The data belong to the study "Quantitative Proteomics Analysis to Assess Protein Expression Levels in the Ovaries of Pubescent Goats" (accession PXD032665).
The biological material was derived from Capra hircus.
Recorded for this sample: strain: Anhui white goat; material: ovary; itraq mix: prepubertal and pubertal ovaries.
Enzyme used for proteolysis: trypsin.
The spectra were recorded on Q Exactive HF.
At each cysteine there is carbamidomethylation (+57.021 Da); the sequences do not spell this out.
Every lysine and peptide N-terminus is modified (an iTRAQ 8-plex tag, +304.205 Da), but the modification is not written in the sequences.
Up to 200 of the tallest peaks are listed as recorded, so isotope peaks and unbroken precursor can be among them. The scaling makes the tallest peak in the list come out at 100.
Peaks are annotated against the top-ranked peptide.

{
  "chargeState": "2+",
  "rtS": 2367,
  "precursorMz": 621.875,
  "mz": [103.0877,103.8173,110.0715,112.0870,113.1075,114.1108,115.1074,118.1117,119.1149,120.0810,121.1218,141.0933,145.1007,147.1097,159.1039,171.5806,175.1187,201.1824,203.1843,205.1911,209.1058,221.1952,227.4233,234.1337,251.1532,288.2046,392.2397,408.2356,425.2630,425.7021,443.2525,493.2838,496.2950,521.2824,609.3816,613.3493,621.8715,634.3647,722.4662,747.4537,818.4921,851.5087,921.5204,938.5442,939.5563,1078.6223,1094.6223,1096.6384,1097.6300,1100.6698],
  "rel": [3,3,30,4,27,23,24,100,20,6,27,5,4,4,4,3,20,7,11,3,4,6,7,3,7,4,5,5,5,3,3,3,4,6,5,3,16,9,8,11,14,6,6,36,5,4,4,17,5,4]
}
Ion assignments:
y1 +R	175.12
y2 +L	288.20
y3 +H	425.26
y4 +A	496.30
y5 +L	609.38
y6 +L	722.47
y7 +E	851.51
b1 +S	392.24
b2 +E	521.28
b3 +L	634.36
b4 +L	747.45
b5 +A	818.49
y3-NH3	408.24
a2	493.28
parent 2+	621.87
imm(H)	110.07
imm(R-NH3)	112.09
tag reporter	113.11
tag reporter	114.11
tag reporter	115.11
tag reporter	118.11
tag reporter	119.11
tag reporter	121.12
Peptide: SELLAHLR (confident, 99%)
Molecular formula: C48[13C]7H95N16[15N]O15; Monoisotopic mass: 1241.7399 Da; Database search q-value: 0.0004